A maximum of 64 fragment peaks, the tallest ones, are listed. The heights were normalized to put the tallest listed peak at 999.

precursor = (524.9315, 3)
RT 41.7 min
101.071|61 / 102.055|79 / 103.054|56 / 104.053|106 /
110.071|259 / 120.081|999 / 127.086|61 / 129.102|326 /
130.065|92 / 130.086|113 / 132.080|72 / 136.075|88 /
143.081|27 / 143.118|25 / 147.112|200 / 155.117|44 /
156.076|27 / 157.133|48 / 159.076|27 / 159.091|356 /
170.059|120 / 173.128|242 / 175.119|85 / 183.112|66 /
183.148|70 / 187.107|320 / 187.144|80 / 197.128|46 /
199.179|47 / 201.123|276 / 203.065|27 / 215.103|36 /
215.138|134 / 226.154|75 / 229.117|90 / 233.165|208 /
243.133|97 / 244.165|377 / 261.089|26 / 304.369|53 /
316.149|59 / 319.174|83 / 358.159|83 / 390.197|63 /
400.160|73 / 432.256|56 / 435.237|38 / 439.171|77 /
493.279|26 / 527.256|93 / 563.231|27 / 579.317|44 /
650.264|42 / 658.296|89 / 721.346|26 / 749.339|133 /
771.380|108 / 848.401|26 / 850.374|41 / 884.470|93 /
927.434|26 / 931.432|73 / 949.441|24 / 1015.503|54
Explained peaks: 147.112 -> y1; 390.197 -> y3; 527.256 -> y4; 658.296 -> y5; 771.380 -> y6; 884.470 -> y7; 1015.503 -> y8; 201.123 -> b2; 316.149 -> b3; 129.102 -> y1-18; 130.086 -> y1-17; 721.346 -> y12-18^2+; 183.112 -> b2-18; 173.128 -> a2; 358.159 -> int(DLE); 102.055 -> imm. E; 104.053 -> imm. M; 110.071 -> imm. H
Candidate sequences:
* LSDLEMLLMHNEK 0.99
Chemical formula: C67H113N17O22S2 | Calculated monoisotopic mass: 1571.7688 Da | Matched intensity: 33% | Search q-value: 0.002

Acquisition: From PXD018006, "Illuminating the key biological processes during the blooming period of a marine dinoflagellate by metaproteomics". Sample origin: Prorocentrum donghaiense. Proteolysis was carried out with trypsin. The spectra come from Q Exactive HF, and fragmentation was by HCD.